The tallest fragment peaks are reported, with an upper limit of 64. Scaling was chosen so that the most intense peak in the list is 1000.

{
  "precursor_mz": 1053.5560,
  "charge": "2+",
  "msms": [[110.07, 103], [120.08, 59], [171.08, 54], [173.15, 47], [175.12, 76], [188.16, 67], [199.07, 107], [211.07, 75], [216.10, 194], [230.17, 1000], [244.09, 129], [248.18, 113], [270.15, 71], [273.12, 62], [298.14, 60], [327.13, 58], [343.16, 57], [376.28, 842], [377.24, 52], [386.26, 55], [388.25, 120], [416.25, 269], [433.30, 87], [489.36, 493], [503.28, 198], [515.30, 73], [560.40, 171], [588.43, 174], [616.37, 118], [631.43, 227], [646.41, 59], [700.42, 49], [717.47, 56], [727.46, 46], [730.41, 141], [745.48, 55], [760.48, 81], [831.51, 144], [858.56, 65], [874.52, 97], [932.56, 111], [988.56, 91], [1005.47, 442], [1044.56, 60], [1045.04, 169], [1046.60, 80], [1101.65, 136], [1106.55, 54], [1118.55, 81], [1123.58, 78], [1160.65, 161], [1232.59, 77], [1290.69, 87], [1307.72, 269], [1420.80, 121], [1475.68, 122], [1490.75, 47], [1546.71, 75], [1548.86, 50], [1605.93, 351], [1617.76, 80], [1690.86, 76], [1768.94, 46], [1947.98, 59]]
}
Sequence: (+229.16)-WSLNC(+57.02)DINNEAALK(+229.16) (0.99)
Error: -0.3 ppm | Matched intensity: 63% | Bonds covered: 12 of 13 | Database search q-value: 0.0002 | Residues whose order the peaks leave open: C5-D6
Fragment matches: 230.17 = intact tag, 376.28 = y1, 489.36 = y2, 1005.47 = b6, 416.25 = b1, 631.43 = y4, 503.28 = b2, 216.10 = int NE-CO, 560.40 = y3, 1045.04 = precursor-NH3++, 730.41 = b4, 1101.65 = y8, 244.09 = int NE, 1475.68 = b10, 388.25 = a1, 616.37 = b3, 874.52 = y6, 988.56 = y7, 1118.55 = b7, 760.48 = y5, 1617.76 = b12, 1232.59 = b8, 1690.86 = y13, 1546.71 = b11, 1044.56 = precursor-H2O++, 343.16 = int DIN, 1490.75 = y11

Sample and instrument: The analysed material came from Staphylococcus aureus. Two-dimensional thermal proteome profiling (temperature and ticagrelor concentration) was used to find proteins whose stability or abundance changes when Staphylococcus aureus lysate or live cells are exposed to the antiplatelet drug ticagrelor. This was part of a study of drug combinations in Gram-positive bacteria, where ticagrelor synergised with cationic antibiotics. The proteins had been digested by trypsin. What were the spectra measured on? Q Exactive.